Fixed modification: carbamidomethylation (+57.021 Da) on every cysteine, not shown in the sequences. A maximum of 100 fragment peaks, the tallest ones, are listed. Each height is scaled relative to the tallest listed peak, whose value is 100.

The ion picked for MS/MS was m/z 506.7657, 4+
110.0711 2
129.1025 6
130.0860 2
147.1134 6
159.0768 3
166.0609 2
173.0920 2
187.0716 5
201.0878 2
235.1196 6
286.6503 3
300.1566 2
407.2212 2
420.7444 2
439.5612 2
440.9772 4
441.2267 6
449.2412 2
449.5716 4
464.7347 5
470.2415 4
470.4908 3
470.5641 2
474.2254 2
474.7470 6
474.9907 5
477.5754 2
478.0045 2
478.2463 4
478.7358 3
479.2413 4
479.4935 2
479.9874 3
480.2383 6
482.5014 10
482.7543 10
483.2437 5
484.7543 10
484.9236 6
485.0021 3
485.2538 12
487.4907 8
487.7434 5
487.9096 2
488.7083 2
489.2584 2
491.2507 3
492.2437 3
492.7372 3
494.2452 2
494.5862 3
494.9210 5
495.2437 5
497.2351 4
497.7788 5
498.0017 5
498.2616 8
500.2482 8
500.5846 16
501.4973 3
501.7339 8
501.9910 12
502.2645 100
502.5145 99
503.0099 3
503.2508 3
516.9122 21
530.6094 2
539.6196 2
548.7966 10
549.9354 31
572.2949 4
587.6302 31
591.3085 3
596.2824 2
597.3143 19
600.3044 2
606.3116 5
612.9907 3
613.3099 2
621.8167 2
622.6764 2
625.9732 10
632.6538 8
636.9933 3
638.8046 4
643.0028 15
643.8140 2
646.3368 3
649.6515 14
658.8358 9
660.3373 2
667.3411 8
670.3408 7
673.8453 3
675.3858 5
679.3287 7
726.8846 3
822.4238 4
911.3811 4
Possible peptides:
* PHSLHLQDSRNASSLPHK: 99%
Formula: C86H138N30O27 | Monoisotopic mass: 2023.0348 Da | Precursor error: -0.5 ppm | Measured neutral mass: 2023.034 Da | Order taken from the database: S3-L4, S9-L15, P16-H17
Ion assignments:
mz,ion
147.1134,y1
548.7966,y10(2+)
606.3116,y11(2+)
670.3408,y12(2+)
726.8846,y13(2+)
484.9236,y13(3+)
530.6094,y14(3+)
597.3143,y16(3+)
643.0028,y17(3+)
482.5014,y17(4+)
235.1196,b2
572.2949,b5
286.6503,b5(2+)
407.2212,b7(2+)
464.7347,b8(2+)
822.4238,b15(2+)
129.1025,y1-18
130.0860,y1-17
502.2645,prec-18(4+)
502.5145,prec-17(4+)
159.0768,int AS
110.0711,imm(H)
482.7543,y17(4+) M+1

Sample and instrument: The technique used to fragment the peptides was HCD. Origin: chemical peptide synthesis.